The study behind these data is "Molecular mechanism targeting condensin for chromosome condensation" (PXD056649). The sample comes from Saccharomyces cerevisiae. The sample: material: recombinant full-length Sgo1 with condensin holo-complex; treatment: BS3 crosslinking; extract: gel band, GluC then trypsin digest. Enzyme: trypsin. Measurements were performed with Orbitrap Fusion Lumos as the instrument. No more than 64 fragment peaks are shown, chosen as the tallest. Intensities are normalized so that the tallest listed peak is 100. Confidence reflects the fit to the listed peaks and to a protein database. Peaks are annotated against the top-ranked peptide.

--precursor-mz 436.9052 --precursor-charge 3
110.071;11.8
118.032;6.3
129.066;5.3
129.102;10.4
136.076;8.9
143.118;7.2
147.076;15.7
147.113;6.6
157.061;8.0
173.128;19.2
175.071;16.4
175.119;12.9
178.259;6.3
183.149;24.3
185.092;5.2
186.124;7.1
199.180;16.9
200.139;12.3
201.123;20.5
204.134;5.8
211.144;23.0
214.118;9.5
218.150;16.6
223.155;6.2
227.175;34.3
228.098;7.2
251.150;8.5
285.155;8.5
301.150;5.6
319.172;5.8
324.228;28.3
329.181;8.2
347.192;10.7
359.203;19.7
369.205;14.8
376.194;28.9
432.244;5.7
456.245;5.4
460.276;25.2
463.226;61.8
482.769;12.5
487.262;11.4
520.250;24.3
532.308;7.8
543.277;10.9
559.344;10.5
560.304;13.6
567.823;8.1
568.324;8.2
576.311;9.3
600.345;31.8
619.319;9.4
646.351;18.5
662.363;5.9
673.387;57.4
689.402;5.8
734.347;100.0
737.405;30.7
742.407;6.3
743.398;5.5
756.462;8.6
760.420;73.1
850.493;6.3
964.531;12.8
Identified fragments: y1 +R 175.119; y3 +PS 359.203; y4 +Q 487.262; y5 +L 600.345; y6 +H 737.405; y6(2+) 369.205; y7 +L 850.493; y8 +N 964.531; y8(2+) 482.769; y9(2+) +V 532.308; y10(2+) +A 567.823; b2 +SS 175.071; b2-H2O 157.061; b3-H2O 228.098; a2 147.076; int. AVN 285.155; Imm-H 110.071; y10(2+) M+1 568.324
Suggested sequence: SSAVNLHLQPSR
Probability correct: 99%
Formula: C55H93N19O18
Monoisotopic mass: 1307.6946 Da
Error: -0.6 ppm
Share of listed intensity explained: 23%
Observed mass: 1307.694 Da
Order not shown by the fragments: P10-S11